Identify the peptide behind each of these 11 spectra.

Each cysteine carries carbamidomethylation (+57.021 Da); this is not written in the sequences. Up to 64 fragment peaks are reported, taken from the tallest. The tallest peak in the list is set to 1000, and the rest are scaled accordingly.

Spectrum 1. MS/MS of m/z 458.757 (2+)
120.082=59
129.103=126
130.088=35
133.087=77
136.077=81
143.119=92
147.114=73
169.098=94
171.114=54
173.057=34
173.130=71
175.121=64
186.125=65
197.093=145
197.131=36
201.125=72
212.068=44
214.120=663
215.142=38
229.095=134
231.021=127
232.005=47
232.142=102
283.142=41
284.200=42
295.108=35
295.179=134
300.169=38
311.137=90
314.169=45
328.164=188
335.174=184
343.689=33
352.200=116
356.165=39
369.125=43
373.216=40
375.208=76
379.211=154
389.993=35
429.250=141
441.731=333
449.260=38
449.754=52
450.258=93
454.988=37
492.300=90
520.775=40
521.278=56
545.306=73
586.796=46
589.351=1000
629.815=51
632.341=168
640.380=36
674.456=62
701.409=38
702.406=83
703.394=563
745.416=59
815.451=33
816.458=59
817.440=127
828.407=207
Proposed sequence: VNNPIFGR 99%
Intensity explained: 54%
Backbone bonds with an ion: 7 of 7
Annotation: 120.082 F immonium, 175.121 y1, 186.125 a2, 197.093 b2-NH3, 214.120 b2, 229.095 NN internal, 232.142 y2, 295.179 y5^2, 300.169 a3, 311.137 b3-NH3, 328.164 b3, 343.689 y6-NH3^2, 352.200 y6^2, 379.211 y3, 449.754 parent-H2O^2, 492.300 y4, 521.278 b5-NH3, 589.351 y5, 703.394 y6, 817.440 y7

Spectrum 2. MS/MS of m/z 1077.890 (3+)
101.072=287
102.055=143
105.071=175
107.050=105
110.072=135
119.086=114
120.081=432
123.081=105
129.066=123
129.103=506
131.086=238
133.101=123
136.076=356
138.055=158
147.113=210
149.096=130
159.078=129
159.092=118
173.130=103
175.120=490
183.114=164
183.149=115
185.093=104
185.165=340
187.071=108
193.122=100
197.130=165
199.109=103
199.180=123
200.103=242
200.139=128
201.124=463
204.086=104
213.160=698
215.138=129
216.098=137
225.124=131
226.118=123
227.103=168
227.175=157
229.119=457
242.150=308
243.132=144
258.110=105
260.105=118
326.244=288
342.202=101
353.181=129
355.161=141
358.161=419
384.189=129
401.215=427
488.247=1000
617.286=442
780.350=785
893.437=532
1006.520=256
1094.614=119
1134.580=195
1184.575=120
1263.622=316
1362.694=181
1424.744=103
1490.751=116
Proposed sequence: VLILDDATSALDANSQLQVEQLLYESPER picked at isotope +1 90%
Intensity explained: 64%
Backbone bonds with an ion: 13 of 28
Annotation: 101.072 Q immonium, 102.055 E immonium, 136.076 Y immonium, 159.078 SA internal, 175.120 y1, 185.093 SP internal, 185.165 a2, 187.071 DA internal, 199.109 PE-CO internal, 199.180 LI-CO internal, 201.124 LD-CO internal, 213.160 b2, 216.098 SQ internal, 227.103 PE internal, 227.175 LI internal, 229.119 LD internal, 242.150 QL internal, 258.110 EQ internal, 326.244 b3, 342.202 ILD internal, 384.189 y3-NH3, 401.215 y3, 488.247 y4, 617.286 y5, 780.350 y6, 893.437 y7, 1006.520 y8, 1094.614 b11-H2O, 1134.580 y9, 1263.622 y10, 1362.694 y11, 1490.751 y12

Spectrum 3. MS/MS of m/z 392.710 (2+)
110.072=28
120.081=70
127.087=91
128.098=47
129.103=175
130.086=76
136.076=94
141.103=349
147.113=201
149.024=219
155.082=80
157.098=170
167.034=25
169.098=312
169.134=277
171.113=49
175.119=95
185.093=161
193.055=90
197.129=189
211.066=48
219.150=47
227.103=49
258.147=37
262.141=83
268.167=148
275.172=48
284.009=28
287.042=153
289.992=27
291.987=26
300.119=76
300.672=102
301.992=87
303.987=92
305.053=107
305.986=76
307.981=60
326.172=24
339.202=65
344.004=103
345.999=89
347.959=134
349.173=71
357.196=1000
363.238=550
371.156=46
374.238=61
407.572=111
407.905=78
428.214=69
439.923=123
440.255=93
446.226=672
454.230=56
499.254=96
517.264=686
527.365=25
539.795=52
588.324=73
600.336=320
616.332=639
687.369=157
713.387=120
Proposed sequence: APVAPSDK 90%
Intensity explained: 60%
Backbone bonds with an ion: 7 of 7
Annotation: 129.103 y1-H2O, 130.086 y1-NH3, 141.103 a2, 147.113 y1, 157.098 PS-CO internal, 169.098 b2, 169.134 PV-CO internal, 171.113 VA internal, 185.093 PS internal, 197.129 PV internal, 262.141 y2, 268.167 b3, 300.119 PSD internal, 339.202 b4, 349.173 y3, 357.196 y7^2, 371.156 APSD internal, 428.214 y4-H2O, 446.226 y4, 499.254 y5-H2O, 517.264 y5, 616.332 y6, 713.387 y7

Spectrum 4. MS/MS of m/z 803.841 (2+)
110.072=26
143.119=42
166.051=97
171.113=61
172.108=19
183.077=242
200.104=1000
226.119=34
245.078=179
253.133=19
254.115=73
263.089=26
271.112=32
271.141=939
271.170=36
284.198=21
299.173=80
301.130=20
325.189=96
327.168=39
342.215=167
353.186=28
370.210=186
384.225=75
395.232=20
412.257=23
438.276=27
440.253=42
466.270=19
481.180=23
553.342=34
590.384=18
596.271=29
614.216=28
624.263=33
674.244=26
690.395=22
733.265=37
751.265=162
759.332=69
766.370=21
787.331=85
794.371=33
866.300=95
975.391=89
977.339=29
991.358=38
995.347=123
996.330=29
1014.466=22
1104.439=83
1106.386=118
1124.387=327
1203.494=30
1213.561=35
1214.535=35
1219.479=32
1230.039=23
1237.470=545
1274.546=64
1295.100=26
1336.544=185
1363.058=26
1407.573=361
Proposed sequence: AQAVLEEDHYGMED 99%
Intensity explained: 79%
Backbone bonds with an ion: 10 of 13
Annotation: 110.072 H immonium, 143.119 AV-CO internal, 171.113 AV internal, 172.108 a2, 183.077 b2-NH3, 200.104 b2, 245.078 y2-H2O, 253.133 b3-H2O, 254.115 b3-NH3, 263.089 y2, 271.141 b3, 284.198 AVL internal, 299.173 QAV internal, 301.130 HY internal, 342.215 a4, 353.186 b4-NH3, 370.210 b4, 412.257 QAVL internal, 466.270 b5-NH3, 481.180 YGME internal, 614.216 y5, 733.265 y6-H2O, 751.265 y6, 866.300 y7, 977.339 y8-H2O, 995.347 y8, 1106.386 y9-H2O, 1124.387 y9, 1213.561 b11, 1237.470 y10, 1336.544 y11, 1407.573 y12

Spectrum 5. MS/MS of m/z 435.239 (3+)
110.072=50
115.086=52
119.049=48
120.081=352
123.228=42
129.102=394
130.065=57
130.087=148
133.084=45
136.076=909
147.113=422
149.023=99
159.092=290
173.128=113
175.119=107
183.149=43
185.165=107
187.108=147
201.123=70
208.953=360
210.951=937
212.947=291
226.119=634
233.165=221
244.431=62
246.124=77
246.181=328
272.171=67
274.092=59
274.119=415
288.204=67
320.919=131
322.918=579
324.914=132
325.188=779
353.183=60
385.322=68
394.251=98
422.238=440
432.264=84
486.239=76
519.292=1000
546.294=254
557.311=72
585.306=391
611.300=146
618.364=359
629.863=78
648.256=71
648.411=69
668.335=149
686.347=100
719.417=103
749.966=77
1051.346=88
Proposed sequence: PQVPYTVSWVK 99%
Intensity explained: 60%
Backbone bonds with an ion: 9 of 10
Annotation: 129.102 y1-H2O, 130.087 y1-NH3, 136.076 Y immonium, 147.113 y1, 159.092 W immonium, 173.128 TV-CO internal, 187.108 VS internal, 201.123 TV internal, 226.119 b2, 246.124 SW-CO internal, 246.181 y2, 274.119 SW internal, 325.188 b3, 422.238 b4, 432.264 y3, 519.292 y4, 557.311 a5, 585.306 b5, 618.364 y5, 668.335 b6-H2O, 686.347 b6, 719.417 y6

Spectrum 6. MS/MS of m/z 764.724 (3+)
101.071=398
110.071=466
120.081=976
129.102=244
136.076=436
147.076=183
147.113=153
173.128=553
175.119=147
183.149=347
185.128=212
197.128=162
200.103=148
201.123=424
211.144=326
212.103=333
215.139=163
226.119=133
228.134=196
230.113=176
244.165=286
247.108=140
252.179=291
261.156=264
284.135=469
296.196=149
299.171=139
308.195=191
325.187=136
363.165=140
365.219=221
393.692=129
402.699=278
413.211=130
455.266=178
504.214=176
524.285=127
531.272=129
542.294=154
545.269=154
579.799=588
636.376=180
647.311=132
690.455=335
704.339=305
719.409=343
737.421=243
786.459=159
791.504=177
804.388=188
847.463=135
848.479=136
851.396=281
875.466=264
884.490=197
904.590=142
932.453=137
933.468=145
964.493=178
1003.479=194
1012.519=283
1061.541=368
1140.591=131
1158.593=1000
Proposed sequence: QYASLTGTQALPPLFSLGYHQ 90%
Intensity explained: 63%
Backbone bonds with an ion: 9 of 20
Annotation: 101.071 a1, 110.071 H immonium, 120.081 F immonium, 136.076 Y immonium, 147.076 y1, 173.128 SL-CO internal, 183.149 LP-CO internal, 185.128 AL internal, 197.128 LT-H2O internal, 200.103 QA internal, 201.123 SL internal, 211.144 LP internal, 212.103 TQ-H2O internal, 215.139 LT internal, 230.113 TQ internal, 284.135 y2, 308.195 LPP internal, 363.165 b3, 455.266 PPLF internal, 504.214 y4, 531.272 y9^2, 542.294 PPLFS internal, 545.269 b5-H2O, 579.799 y10^2, 704.339 y6, 804.388 b8-H2O, 851.396 y7, 932.453 b9-H2O, 964.493 y8, 1003.479 b10-H2O, 1061.541 y9, 1140.591 y10-H2O, 1158.593 y10

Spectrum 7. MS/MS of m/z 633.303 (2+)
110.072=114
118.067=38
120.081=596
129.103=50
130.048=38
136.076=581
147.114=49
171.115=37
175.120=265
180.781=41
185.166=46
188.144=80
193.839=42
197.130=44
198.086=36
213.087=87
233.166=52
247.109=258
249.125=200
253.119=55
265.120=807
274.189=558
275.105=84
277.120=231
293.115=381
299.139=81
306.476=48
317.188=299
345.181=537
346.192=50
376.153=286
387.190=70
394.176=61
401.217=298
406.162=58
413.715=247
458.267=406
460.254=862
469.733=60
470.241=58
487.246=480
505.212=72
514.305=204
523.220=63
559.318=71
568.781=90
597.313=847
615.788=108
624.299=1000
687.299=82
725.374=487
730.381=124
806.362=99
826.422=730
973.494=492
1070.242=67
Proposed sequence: EYFTQHGEVR 99%
Intensity explained: 67%
Backbone bonds with an ion: 8 of 9
Annotation: 110.072 H immonium, 120.081 F immonium, 136.076 Y immonium, 175.120 y1, 249.125 FT internal, 265.120 a2, 274.189 y2, 275.105 b2-H2O, 293.115 b2, 413.715 y7^2, 460.254 y4, 487.246 y8^2, 523.220 b4-H2O, 568.781 y9^2, 597.313 y5, 624.299 parent-H2O^2, 725.374 y6, 826.422 y7, 973.494 y8

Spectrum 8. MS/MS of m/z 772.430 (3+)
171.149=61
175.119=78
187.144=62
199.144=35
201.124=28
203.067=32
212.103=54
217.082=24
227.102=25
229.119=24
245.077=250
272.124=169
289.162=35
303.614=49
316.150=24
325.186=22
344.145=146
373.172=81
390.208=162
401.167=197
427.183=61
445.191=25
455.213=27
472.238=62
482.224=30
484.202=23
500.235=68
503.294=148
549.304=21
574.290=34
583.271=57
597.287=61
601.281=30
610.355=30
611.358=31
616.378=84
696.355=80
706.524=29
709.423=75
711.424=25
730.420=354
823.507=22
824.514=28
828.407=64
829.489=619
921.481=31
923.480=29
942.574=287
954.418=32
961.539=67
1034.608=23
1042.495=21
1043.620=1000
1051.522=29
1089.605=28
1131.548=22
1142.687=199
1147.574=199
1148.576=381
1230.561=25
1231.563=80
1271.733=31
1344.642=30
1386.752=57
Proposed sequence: ETAIKTKGVDEVTIVNILTNR picked at isotope +1 90%
Intensity explained: 53%
Backbone bonds with an ion: 11 of 20
Annotation: 175.119 y1, 201.124 VT internal, 217.082 DE-CO internal, 229.119 EV internal, 245.077 DE internal, 272.124 GVD internal, 289.162 y2, 344.145 VDE internal, 390.208 y3, 401.167 GVDE internal, 445.191 DEVT internal, 503.294 y4, 616.378 y5, 730.420 y6, 942.574 y8, 1043.620 y9, 1142.687 y10, 1271.733 y11, 1386.752 y12

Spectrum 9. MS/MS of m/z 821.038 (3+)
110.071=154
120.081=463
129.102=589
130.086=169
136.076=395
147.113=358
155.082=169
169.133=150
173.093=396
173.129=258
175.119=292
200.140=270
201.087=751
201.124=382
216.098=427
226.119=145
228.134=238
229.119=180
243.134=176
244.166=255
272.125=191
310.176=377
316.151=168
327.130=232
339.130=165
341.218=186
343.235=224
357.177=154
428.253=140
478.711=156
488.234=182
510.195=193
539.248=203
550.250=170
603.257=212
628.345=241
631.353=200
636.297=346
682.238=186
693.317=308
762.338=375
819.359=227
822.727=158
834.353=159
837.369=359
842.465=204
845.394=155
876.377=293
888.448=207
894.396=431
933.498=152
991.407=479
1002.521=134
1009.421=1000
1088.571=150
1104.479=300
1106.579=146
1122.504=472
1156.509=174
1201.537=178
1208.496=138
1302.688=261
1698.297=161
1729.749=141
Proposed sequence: AESSLDFSQSSSLLN[Deamidated]GGSGPGGDYK 99%
Intensity explained: 61%
Backbone bonds with an ion: 12 of 24
Annotation: 120.081 F immonium, 129.102 y1-H2O, 130.086 y1-NH3, 136.076 Y immonium, 147.113 y1, 155.082 GP internal, 173.093 a2, 173.129 SL-CO internal, 201.087 b2, 201.124 SL internal, 216.098 SQ internal, 229.119 LD internal, 310.176 y2, 316.151 SLD internal, 327.130 PGGD internal, 488.234 b5, 539.248 y5, 603.257 b6, 636.297 y6, 693.317 y7, 762.338 y8-H2O, 819.359 b8-H2O, 837.369 b8, 876.377 y10-H2O, 894.396 y10, 991.407 y11-H2O, 1009.421 y11, 1122.504 y12, 1208.496 b12-H2O

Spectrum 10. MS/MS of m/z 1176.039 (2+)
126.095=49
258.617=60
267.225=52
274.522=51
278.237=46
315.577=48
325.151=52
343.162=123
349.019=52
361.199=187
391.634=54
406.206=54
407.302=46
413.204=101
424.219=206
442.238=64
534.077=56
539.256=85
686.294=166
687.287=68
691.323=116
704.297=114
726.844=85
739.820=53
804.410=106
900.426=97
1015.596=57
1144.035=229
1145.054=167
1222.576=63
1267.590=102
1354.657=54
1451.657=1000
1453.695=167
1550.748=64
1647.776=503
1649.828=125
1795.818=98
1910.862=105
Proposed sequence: SGPTVDM[Oxidation]PVPSSFNDISQDWR 90%
Intensity explained: 61%
Backbone bonds with an ion: 9 of 20
Annotation: 325.151 b4-H2O, 343.162 b4, 361.199 y2, 424.219 b5-H2O, 442.238 b5, 539.256 b6-H2O, 686.294 b7-H2O, 691.323 y5, 704.297 b7, 804.410 y6, 900.426 b9, 1267.590 y10, 1451.657 y12, 1550.748 y13, 1647.776 y14

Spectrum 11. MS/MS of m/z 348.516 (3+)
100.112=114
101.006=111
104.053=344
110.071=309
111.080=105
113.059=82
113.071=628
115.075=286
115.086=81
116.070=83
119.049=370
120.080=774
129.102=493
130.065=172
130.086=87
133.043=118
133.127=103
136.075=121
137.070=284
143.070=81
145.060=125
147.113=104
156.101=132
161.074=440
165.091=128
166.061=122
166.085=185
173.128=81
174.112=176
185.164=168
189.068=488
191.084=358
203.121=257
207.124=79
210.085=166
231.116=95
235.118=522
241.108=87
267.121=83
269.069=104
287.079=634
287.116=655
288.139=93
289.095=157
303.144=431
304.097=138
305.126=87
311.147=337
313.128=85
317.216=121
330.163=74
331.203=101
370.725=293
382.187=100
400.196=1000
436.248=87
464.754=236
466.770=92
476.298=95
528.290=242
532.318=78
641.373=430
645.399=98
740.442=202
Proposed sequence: N[Deamidated]GMVLKPHF 99%
Intensity explained: 34%
Backbone bonds with an ion: 8 of 8
Annotation: 104.053 M immonium, 110.071 H immonium, 120.080 F immonium, 145.060 a2, 166.085 y1, 303.144 y2, 304.097 b3, 370.725 y6^2, 382.187 y3-H2O, 400.196 y3, 436.248 y7^2, 464.754 y8^2, 476.298 LKPH internal, 528.290 y4, 641.373 y5, 740.442 y6

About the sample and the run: Taxon: Homo sapiens. Spectra were acquired by HCD fragmentation.